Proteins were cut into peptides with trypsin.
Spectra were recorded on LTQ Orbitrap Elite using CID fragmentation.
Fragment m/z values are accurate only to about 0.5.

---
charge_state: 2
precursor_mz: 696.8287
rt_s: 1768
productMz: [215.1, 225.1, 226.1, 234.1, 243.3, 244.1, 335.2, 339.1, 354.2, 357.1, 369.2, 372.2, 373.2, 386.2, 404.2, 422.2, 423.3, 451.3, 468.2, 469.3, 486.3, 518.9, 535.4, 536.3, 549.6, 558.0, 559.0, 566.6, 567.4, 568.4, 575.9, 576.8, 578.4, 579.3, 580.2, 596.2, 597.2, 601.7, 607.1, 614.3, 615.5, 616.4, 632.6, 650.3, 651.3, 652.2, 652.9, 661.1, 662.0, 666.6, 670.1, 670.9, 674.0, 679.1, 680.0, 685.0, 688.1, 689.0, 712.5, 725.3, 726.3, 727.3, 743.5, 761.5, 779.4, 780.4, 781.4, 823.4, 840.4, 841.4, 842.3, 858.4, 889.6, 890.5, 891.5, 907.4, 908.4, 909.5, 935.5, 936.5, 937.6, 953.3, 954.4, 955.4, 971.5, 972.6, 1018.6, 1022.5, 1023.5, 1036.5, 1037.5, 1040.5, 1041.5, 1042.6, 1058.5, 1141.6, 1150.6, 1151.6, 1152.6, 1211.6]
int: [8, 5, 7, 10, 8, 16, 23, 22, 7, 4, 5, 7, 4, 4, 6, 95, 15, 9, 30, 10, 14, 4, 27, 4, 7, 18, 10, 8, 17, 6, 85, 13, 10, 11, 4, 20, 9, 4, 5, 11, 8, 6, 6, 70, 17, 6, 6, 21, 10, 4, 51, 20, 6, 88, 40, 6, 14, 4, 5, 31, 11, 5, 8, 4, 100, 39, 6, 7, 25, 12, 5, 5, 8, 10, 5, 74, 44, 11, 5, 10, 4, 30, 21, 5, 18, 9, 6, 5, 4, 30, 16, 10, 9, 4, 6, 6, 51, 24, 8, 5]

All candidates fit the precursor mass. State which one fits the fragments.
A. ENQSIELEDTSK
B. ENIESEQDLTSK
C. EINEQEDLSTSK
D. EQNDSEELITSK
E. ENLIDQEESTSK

Which one? C, EINEQEDLSTSK. Matched b and y ions by option: 8 for A, 10 for B, 20 for C, 6 for D and 13 for E.

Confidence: 0.99
Peak labels: a2 (215.1) | b2-H2O (225.1) | y2 (234.1) | b2 (243.3) | y3 (335.2) | b3-H2O (339.1) | b3 (357.1) | y4-H2O (404.2) | y4 (422.2) | y4 iso1 (423.3) | b4-H2O (468.2) | b4 (486.3) | y9^2 (518.9) | y5 (535.4) | y5 iso1 (536.3) | y10^2 (575.9) | b5-H2O (596.2) | b5 (614.3) | y6 (650.3) | y6 iso1 (651.3) | p-H2O^2 (688.1) | b6-H2O (725.3) | b6 (743.5) | y7 (779.4) | y7 iso1 (780.4) | b7-H2O (840.4) | b7-H2O iso1 (841.4) | b7 (858.4) | y8-NH3 (890.5) | y8-NH3 iso1 (891.5) | y8 (907.4) | y8 iso1 (908.4) | b8 (971.5) | b8 iso1 (972.6) | y9 (1036.5) | y9 iso1 (1037.5) | b9-H2O (1040.5) | b9 (1058.5) | b10-H2O (1141.6) | y10 (1150.6) | y10 iso1 (1151.6)